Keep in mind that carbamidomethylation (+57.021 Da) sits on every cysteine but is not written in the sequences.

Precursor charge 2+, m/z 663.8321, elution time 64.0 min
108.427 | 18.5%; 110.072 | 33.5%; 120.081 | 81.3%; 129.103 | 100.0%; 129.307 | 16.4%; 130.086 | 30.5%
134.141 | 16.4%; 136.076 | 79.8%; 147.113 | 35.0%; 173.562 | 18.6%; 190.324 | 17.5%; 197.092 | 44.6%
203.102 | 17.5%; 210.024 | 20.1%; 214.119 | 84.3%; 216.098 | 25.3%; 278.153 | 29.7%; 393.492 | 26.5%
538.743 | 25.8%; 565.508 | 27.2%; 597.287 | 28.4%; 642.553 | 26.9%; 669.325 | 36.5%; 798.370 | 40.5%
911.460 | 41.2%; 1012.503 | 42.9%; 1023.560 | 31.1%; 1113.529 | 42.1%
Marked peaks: 147.113: y1 +K | 278.153: y2 +M | 669.325: y5 +YLD | 798.370: y6 +E | 911.460: y7 +L | 1012.503: y8 +T | 214.119: b2 +VN | 129.103: y1-H2O | 130.086: y1-NH3 | 197.092: b2-NH3 | 203.102: int TT | 216.098: int NT | 136.076: imm. Y
Peptide call: VNTTLEYLDMK
Estimated confidence: 99%
Formula: C58H95N13O20S | Neutral mass: 1325.650 Da

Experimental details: Sample origin: Drosophila melanogaster. Recorded for this sample: strain: w1118; material: sperm from seminal vesicles; time: 7 days old; medium: cornmeal medium. Protein digestion was performed with trypsin. Instrument: Q Exactive.